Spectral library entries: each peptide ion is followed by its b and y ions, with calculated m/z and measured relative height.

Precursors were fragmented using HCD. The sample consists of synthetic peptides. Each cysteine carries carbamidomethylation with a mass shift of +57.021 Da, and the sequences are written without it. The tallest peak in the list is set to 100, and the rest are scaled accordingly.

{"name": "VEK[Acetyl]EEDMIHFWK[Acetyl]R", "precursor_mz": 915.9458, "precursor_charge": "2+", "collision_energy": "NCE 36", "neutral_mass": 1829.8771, "Mz": [815.431, 678.372, 1059.556, 1303.625, 531.304, 1432.668, 1174.583, 928.515, 175.119, 399.224, 345.224, 801.890, 772.336, 1602.773], "h": [100, 58, 42, 39, 38, 38, 35, 31, 28, 25, 10, 10, 8, 7], "ion": ["y5", "y4", "y7", "y9", "y3", "y10", "y8", "y6", "y1", "b3", "y2", "y11++", "b6", "y11"]}

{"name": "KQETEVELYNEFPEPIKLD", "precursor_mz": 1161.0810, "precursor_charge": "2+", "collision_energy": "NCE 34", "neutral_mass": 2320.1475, "Mz": [375.224, 585.361, 811.456, 958.524, 715.362, 844.405, 957.489, 257.161, 616.294, 386.203, 1120.552, 1364.673, 1201.610, 487.251, 682.322, 1363.638, 488.308, 714.403, 1087.567, 1510.706, 1234.595, 247.129, 1094.562, 1477.757, 1606.800], "h": [100, 100, 64, 34, 31, 31, 31, 27, 27, 26, 19, 18, 16, 15, 13, 8, 6, 6, 6, 6, 5, 3, 3, 3, 2], "ion": ["y3", "y5", "y7", "y8", "b6", "b7", "b8", "b2", "b5", "b3", "b9", "y11", "y10", "b4", "b11++", "b11", "y4", "y6", "y9", "b12", "b10", "y2", "b18++", "y12", "y13"]}

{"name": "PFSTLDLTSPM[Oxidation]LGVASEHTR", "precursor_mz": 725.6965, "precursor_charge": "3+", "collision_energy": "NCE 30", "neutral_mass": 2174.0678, "Mz": [856.427, 607.303, 700.337, 969.511, 245.128, 629.300, 661.319, 799.406, 701.343, 1213.599, 175.119, 332.160, 962.483, 965.981, 774.403, 413.226, 650.819, 875.451, 350.672, 485.259, 433.208, 276.167, 542.268, 922.465, 1206.571, 315.154, 428.717, 1039.515, 1116.547, 546.292], "h": [100, 83, 81, 44, 35, 33, 33, 27, 26, 23, 19, 17, 15, 14, 13, 12, 12, 12, 10, 10, 9, 5, 5, 5, 5, 4, 4, 4, 4, 3], "ion": ["y8", "y11++", "y6", "y9", "b2", "y5", "b6", "y7", "y13++", "y11", "y1", "b3", "b9", "y18++", "b7", "y3", "y12++", "b8", "y6++", "y9++", "b4", "y2", "y4", "y17++", "b11", "y5++", "y8++", "y19++", "y10", "b5"]}

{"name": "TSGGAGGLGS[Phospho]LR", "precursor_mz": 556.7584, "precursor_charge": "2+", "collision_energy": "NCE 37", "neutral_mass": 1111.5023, "Mz": [175.119, 189.087, 288.203, 739.350, 682.328, 924.430, 303.130, 512.223], "h": [100, 58, 58, 36, 21, 19, 18, 16], "ion": ["y1", "b2", "y2", "y7", "y6", "y10", "b4", "y4"]}

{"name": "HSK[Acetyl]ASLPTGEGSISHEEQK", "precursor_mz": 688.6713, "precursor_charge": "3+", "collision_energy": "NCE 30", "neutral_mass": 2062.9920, "Mz": [666.357, 699.828, 757.348, 1014.485, 1200.549, 225.098, 553.273, 670.315, 895.421, 147.113, 507.746, 1398.650, 600.778, 870.432, 957.464, 963.974, 466.241, 959.451, 533.257, 920.458, 921.479, 1301.597, 554.275, 830.900, 275.171, 395.204, 864.457, 1143.528, 1194.575, 379.177, 479.235, 1050.521, 435.719, 835.405, 335.661, 382.208, 404.214, 525.764, 572.267, 277.140, 432.732, 1107.543, 333.682, 651.302], "h": [100, 72, 49, 43, 26, 24, 24, 22, 21, 19, 18, 16, 15, 14, 14, 14, 13, 13, 11, 11, 11, 11, 10, 10, 9, 9, 9, 9, 9, 8, 8, 8, 7, 7, 6, 6, 6, 6, 6, 3, 3, 3, 2, 2], "ion": ["b6", "y13++", "y6", "y9", "y11", "b2", "b5", "y5", "b17++", "y1", "y9++", "y13", "y11++", "y7", "y8", "y18++", "b4", "b18++", "y4", "y17++", "b9", "y12", "b11++", "b16++", "y2", "b3", "b8", "y10", "b12", "y6++", "y8++", "b10", "y7++", "y16++", "y5++", "b7++", "y3", "b10++", "y10++", "b5++", "b8++", "b11", "b6++", "y12++"]}

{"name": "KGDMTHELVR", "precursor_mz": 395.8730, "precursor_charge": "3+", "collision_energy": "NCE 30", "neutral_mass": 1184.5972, "Mz": [516.314, 529.258, 653.373, 327.190, 387.271, 175.119, 754.421, 377.714, 443.234, 500.748, 274.187, 533.239, 885.461, 335.652, 400.174, 670.298, 301.151, 432.191, 456.716], "h": [100, 89, 53, 52, 52, 34, 31, 26, 22, 15, 14, 6, 6, 5, 4, 3, 2, 1, 1], "ion": ["y4", "y9++", "y5", "y5++", "y3", "y1", "y6", "y6++", "y7++", "y8++", "y2", "b5", "y7", "b6++", "b7++", "b6", "b3", "b4", "b8++"]}

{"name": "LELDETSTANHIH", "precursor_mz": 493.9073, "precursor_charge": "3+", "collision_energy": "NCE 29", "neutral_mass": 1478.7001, "Mz": [243.134, 619.294, 562.752, 779.379, 156.077, 692.347, 591.300, 880.427, 505.239, 520.263, 683.815, 1124.497, 406.220, 1009.470, 390.193, 346.677, 440.717, 269.161], "h": [100, 50, 39, 32, 28, 25, 22, 20, 17, 17, 17, 10, 9, 9, 8, 7, 7, 5], "ion": ["b2", "y11++", "y10++", "y7", "y1", "y6", "y5", "y8", "y9++", "y4", "y12++", "y10", "y3", "y9", "y7++", "y6++", "y8++", "y2"]}

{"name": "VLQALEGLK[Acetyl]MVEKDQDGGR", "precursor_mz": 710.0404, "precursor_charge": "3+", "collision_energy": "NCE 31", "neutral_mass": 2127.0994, "Mz": [737.870, 894.451, 802.391, 858.933, 1134.521, 289.162, 341.218, 958.481, 652.817, 904.412, 213.160, 1003.480, 1304.626, 532.247, 647.274, 775.369, 709.359, 412.255, 567.764, 1015.023, 1474.732, 502.244, 175.119, 388.188, 404.189], "h": [100, 91, 73, 61, 46, 42, 42, 40, 39, 36, 34, 34, 31, 26, 26, 25, 19, 16, 12, 11, 11, 4, 3, 3, 3], "ion": ["y13++", "y16++", "y14++", "y15++", "y10", "y3", "b3", "y17++", "y11++", "y8", "b2", "y9", "y11", "y5", "y6", "y7", "y12++", "b4", "y10++", "y18++", "y13", "y9++", "y1", "y7++", "y4"]}